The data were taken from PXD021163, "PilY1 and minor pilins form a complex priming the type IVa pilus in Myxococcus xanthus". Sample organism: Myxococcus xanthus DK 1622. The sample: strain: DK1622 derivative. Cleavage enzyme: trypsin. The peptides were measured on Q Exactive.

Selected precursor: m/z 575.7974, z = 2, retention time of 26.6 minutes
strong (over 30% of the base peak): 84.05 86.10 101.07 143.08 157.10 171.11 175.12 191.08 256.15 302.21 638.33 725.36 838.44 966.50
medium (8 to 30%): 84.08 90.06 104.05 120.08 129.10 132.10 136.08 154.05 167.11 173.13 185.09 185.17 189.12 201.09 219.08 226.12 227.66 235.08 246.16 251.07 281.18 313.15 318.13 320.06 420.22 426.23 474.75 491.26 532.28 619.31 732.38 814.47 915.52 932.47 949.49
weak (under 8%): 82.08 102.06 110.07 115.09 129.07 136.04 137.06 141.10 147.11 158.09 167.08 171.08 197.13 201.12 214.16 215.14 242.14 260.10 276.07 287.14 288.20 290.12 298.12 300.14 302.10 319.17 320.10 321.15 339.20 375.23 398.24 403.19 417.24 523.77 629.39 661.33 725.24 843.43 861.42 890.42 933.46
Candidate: SPQLSFATSGR 99%
Mods: none
Formula: C49H79N15O17
Theoretical neutral mass: 1149.5778 Da
Intensity explained: 47%
Protein: Alpha-2-macroglobulin (MXAN_2417, Q1D9N6)
Protein positions: 402-412
Protein's organism: Myxococcus xanthus
Residues the ladder does not order: S9-G10
Fragment matches:
101.07,immonium Q
86.10,immonium L/I
725.36,y7+
838.44,y8+
157.10,a2+
966.50,y9+
84.05,immonium Q-NH3
638.33,y6+
175.12,y1+
313.15,b3+
185.09,b2+
491.26,y5+
120.08,immonium F
532.28,y10++
426.23,b4+
474.75,y9-H2O++
420.22,y4+
398.24,a4+
523.77,y10-NH3++
403.19,y4-NH3+
339.20,int(PQL)
319.17,y3+
167.08,b2-H2O+
158.09,y1-NH3+